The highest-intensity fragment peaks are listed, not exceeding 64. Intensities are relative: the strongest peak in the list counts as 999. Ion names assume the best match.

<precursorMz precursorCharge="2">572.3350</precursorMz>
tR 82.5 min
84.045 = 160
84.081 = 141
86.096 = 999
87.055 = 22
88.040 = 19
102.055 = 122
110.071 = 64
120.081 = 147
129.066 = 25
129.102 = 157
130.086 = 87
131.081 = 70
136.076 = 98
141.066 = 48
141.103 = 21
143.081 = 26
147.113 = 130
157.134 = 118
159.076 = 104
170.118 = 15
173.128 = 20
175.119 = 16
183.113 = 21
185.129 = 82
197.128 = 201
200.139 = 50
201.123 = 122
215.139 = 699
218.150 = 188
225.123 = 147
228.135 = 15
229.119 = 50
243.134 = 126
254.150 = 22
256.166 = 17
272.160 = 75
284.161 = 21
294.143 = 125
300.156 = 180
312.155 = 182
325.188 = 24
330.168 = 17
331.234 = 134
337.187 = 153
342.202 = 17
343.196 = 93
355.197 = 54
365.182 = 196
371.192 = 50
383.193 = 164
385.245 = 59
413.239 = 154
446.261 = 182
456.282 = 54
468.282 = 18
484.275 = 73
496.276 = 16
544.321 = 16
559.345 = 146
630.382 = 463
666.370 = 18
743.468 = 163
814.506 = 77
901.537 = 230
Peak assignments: 147.113 (y1 +K); 218.150 (y2 +A); 331.234 (y3 +I); 446.261 (y4 +D); 559.345 (y5 +I); 630.382 (y6 +A); 743.468 (y7 +I); 814.506 (y8 +A); 901.537 (y9 +S); 243.134 (b2 +EL); 330.168 (b3 +S); 129.102 (y1-18); 130.086 (y1-17); 200.139 (y2-18); 201.123 (y2-17); 225.123 (b2-18); 312.155 (b3-18); 383.193 (b4-18); 496.276 (b5-18); 102.055 (a1); 215.139 (a2); 131.081 (int. SA-28); 141.066 (int. SA-18); 157.134 (int. AI-28); 159.076 (int. SA); 185.129 (int. AI); 229.119 (int. ID); 254.150 (int. LSA-18); 256.166 (int. AIA); 272.160 (int. LSA); 300.156 (int. AID); 342.202 (int. IDI); 343.196 (int. SAIA); 385.245 (int. LSAI); 413.239 (int. IAID); 84.045 (imm. E-18); 84.081 (imm. K-17); 86.096 (imm. L/I); 88.040 (imm. D)
What it could be:
#1 ELSAIAIDIAK (99%)
Calculated monoisotopic mass: 1142.6547 Da | Precursor mass error: +0.7 ppm | Bond coverage: 9 of 10 | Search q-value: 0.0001 | Observed mass: 1142.655 Da

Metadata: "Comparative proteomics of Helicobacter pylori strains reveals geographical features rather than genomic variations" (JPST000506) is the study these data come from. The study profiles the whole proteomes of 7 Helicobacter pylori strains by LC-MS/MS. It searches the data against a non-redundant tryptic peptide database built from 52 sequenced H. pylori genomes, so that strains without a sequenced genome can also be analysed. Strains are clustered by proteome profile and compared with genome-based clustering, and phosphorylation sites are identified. Recorded for this sample: organism: Helicobacter pylori. Cleaved with trypsin.